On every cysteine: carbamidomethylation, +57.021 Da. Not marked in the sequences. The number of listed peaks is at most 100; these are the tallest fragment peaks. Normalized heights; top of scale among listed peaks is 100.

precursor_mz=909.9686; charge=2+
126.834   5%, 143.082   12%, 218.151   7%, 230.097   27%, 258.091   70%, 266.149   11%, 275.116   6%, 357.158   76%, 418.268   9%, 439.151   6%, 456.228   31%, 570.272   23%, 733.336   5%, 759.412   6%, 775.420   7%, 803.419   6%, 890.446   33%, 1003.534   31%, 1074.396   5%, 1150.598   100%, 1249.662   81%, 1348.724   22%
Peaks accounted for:
143.082,b2
218.151,y2
230.097,PC-28 internal
258.091,PC internal
357.158,PCV internal
418.268,y4
456.228,PCVV internal
570.272,b6
775.420,y7
803.419,y14(2+)
890.446,y8
1003.534,y9
1150.598,y10
1249.662,y11
1348.724,y12
Possible identities:
1. AAAPCVVFLDELDSIAK 0.99
Mods: only the fixed ones; Elemental formula: C81H131N19O26S; Monoisotopic mass: 1817.9233 Da; Precursor error: -0.4 ppm; Cleavages seen: 10 of 16; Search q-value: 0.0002; Observed mass: 1817.923 Da

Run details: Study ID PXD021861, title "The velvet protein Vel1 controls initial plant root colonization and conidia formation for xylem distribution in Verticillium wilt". This one is from Verticillium dahliae JR2. Experimental condition: strain: JR2; material: mycelium; medium: potato dextrose medium; time: 72 h growth; extract: GFP-Trap affinity pull-down. The sample was digested using trypsin. Acquisition instrument: Q Exactive HF. Fragment peaks have been charge-reduced to 1+ wherever their charge could be determined.